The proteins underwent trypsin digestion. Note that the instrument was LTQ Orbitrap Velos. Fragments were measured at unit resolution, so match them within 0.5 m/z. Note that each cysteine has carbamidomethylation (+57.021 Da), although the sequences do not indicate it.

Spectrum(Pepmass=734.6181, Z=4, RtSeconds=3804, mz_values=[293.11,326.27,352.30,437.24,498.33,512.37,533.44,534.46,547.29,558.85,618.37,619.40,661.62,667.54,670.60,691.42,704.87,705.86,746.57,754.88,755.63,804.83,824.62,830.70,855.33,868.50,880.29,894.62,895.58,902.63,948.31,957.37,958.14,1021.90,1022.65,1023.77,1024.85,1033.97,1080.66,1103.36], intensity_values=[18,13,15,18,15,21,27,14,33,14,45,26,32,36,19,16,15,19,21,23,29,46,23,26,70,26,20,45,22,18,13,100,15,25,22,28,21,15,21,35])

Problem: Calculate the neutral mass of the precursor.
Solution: Multiplying (m/z − 1.00728) by 4 gives a neutral mass of 2934.443 Da.

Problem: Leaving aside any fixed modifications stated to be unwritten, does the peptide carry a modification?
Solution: Yes. Present: oxidation on M5.

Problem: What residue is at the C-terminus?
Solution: Lysine (K).

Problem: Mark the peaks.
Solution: 533.44 y5, 661.62 y6 +Q, 824.62 y7 +Y, 754.88 y13 2+, 804.83 y14 2+ +V, 855.33 y15 2+ +T, 957.37 y17 2+ +GF, 1021.90 y18 2+ +E, 1103.36 y19 2+ +Y, 547.29 b5, 618.37 b6 +A, 894.62 b8 +IY, 1023.77 b9 +E, 512.37 b9 2+, 1080.66 b10 +G, 948.31 y17-H2O 2+, 895.58 b8 iso1, 1024.85 b9 iso1

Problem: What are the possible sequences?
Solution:
1. GDKVM[Oxidation]AIYEGFTVQNEANKYQLSVSK, probability 0.99

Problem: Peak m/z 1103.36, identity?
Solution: m/z 1103.36 is y19 2+: the last 19 residues (YEGFTVQNEANKYQLSVSK), charge 2+.

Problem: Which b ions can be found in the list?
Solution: b5, b6, b8, b9 and b10.